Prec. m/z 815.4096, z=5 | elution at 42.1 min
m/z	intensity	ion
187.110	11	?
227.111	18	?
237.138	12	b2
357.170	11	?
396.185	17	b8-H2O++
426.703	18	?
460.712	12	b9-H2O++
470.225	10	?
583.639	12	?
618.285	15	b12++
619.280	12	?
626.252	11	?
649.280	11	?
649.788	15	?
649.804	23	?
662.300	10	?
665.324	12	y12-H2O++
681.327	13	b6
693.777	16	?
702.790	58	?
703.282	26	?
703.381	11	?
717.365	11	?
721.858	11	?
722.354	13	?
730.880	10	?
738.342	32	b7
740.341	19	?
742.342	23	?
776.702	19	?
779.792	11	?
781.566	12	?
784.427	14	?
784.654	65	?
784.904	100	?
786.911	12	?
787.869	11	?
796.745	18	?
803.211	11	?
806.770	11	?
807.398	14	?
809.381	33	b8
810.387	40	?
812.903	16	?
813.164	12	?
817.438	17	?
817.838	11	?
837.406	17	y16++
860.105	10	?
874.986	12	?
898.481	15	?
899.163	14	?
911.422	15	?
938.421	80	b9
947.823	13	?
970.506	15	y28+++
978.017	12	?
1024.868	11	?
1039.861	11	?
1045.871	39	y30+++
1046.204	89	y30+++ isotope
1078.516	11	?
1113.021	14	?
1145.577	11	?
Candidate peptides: {"VHVSEEGAEPEAM(ox)LEVLGPKPALPAGTEDTAKEDAANRK": "60%", "none of these": "40%"}
Observed mass: 4072.012 Da

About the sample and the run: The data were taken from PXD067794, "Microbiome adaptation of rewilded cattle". Sample species: Bos taurus. Conditions of this sample: material: feces; setting: rewilded free-ranging herd, forest and coastal foraging; extract: microbial cell protein, in-gel tryptic digest. Enzyme: trypsin. Instrument = timsTOF Pro.